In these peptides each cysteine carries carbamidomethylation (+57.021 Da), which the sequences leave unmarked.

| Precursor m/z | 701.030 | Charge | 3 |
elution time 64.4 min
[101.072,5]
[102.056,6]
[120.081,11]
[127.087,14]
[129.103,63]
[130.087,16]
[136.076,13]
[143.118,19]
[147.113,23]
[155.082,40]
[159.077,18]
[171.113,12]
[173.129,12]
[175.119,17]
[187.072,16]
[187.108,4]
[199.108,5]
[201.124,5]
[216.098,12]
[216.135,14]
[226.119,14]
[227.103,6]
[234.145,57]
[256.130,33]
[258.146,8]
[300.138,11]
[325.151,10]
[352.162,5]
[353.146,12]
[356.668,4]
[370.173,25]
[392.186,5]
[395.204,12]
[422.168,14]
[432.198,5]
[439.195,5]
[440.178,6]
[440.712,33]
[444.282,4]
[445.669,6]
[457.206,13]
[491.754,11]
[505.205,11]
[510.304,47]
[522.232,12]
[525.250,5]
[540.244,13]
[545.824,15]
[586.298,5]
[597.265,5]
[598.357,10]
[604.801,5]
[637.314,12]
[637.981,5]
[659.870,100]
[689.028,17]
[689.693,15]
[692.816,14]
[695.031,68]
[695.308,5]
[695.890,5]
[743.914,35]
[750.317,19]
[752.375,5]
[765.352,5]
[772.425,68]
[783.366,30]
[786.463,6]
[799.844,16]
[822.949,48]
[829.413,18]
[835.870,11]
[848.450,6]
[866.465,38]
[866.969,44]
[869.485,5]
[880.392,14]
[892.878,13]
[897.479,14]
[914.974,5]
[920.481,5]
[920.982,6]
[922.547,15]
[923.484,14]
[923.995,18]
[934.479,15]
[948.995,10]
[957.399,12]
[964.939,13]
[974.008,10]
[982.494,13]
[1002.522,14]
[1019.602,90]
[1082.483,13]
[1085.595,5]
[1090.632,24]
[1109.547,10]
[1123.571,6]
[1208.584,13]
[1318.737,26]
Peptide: PGTNSTGPAPMAPPRAPGPLSK
Confidence in the match: 90%
Modified residues: none
Elemental formula: C91H149N27O28S
Cleavages seen: 15 of 21
Protein: Transcription intermediary factor 1-beta (TRIM28, Q13263)
Species: Homo sapiens
Assignments: 659.87 -> y13++ | 1019.60 -> y10 | 772.43 -> y16++ | 695.03 -> parent-H2O+++ | 129.10 -> y1-H2O | 234.15 -> y2 | 822.95 -> y17++ | 510.30 -> y10++ | 866.97 -> y18++ M+1 | 155.08 -> b2 | 866.47 -> y18++ | 743.91 -> y15++ | 256.13 -> b3 | 783.37 -> b9 | 1318.74 -> y13 | 370.17 -> b4 | 1090.63 -> y11 | 147.11 -> y1 | 159.08 -> int. GT | 829.41 -> b18++ | 130.09 -> y1-NH3 | 545.82 -> y11++ | 922.55 -> y9 | 934.48 -> b20++ | 1002.52 -> y21++ | 226.12 -> int. GPA | 127.09 -> a2 | 923.48 -> y19++ | 216.14 -> y2-H2O | 540.24 -> b6-H2O | 457.21 -> b5 | 216.10 -> int. TN | 353.15 -> b4-NH3 | 173.13 -> int. LS-CO | 300.14 -> int. APM | 974.01 -> y20++ | 598.36 -> y6 | 440.18 -> b5-NH3 | 914.97 -> y19-NH3++ | 765.35 -> b9-H2O | 201.12 -> int. LS | 752.38 -> b16++ | 439.20 -> b5-H2O | 597.27 -> b7-H2O | 352.16 -> b4-H2O | 444.28 -> y4

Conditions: Sampled organism(s): Homo sapiens. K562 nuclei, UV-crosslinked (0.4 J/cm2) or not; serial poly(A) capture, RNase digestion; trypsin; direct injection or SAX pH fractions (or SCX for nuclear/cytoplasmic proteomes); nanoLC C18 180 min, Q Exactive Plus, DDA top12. Conditions of this sample: strain: K562; material: cytoplasmic fraction; extract: total protein; method: nanoLC-MS/MS Q Exactive Plus, data-dependent. Digestion enzyme: trypsin. Fragmentation: HCD.